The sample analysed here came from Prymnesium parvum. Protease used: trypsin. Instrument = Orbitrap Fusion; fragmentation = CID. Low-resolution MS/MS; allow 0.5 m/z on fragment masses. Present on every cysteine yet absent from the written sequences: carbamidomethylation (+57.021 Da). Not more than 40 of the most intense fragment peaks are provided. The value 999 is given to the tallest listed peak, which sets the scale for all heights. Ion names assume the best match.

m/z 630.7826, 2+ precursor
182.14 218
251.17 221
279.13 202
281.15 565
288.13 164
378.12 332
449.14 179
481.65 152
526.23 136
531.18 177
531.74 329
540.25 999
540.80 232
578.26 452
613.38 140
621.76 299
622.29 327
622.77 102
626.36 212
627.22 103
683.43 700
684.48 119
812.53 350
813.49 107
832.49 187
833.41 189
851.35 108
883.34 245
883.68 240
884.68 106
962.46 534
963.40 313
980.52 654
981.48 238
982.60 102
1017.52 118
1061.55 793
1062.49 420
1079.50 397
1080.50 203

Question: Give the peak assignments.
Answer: 182.14 = y1, 281.15 = y2, 540.25 = b9^2, 621.76 = prec-H2O^2, 832.49 = y6, 833.41 = b7-H2O, 851.35 = b7, 962.46 = b8-H2O, 963.40 = b8-H2O isotope, 980.52 = b8, 981.48 = b8 isotope, 1017.52 = y8, 1061.55 = b9-H2O, 1062.49 = b9-H2O isotope, 1079.50 = b9, 1080.50 = b9 isotope

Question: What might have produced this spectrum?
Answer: ENGQWHVEVY (almost certain, 99%)

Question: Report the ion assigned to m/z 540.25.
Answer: It is b9^2 at m/z 540.25: the first 9 residues (ENGQWHVEV), charge 2+.

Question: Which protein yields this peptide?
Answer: ferredoxin--NADP(+) reductase (AB1Y20_018307, A0AB34JQG2), residues 351 to 360.

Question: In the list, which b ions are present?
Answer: b7, b8 and b9.

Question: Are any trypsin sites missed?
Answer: No site was missed.